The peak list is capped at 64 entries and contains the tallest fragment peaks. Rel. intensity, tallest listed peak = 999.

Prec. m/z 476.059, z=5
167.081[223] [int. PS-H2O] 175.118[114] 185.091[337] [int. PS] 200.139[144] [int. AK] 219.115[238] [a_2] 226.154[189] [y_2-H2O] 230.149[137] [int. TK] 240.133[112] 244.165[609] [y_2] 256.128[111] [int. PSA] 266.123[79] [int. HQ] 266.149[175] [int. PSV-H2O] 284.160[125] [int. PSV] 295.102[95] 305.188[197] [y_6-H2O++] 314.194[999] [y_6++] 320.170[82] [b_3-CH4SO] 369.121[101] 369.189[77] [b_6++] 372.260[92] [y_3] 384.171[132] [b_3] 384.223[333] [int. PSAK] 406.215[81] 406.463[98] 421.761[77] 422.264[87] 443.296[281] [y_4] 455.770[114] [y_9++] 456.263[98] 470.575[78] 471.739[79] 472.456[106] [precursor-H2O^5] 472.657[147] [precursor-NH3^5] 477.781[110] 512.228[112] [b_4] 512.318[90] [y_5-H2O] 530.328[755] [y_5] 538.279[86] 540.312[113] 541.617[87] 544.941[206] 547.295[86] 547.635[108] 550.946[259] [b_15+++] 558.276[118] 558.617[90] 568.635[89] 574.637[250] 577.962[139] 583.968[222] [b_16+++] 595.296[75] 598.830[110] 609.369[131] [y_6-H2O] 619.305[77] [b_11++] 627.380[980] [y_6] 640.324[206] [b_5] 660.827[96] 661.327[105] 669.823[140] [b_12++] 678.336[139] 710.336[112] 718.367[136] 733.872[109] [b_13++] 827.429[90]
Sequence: M(+15.99)VHQKPPSSTQTKPSVPSAKPK [98%]
Modified residues: oxidation on M1; Elemental formula: C103H174N30O32S; Monoisotopic mass: 2375.2631 Da; Intensity explained: 70%; Neutral mass: 2375.259 Da

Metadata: The origin of the sample is Mus musculus. Sample details: strain: E14TG2a embryonic stem cells; material: nuclear extract; genotype: control (no tagged E2F6); treatment: anti-HA immunoprecipitation. Instrument for these spectra: Q Exactive Plus.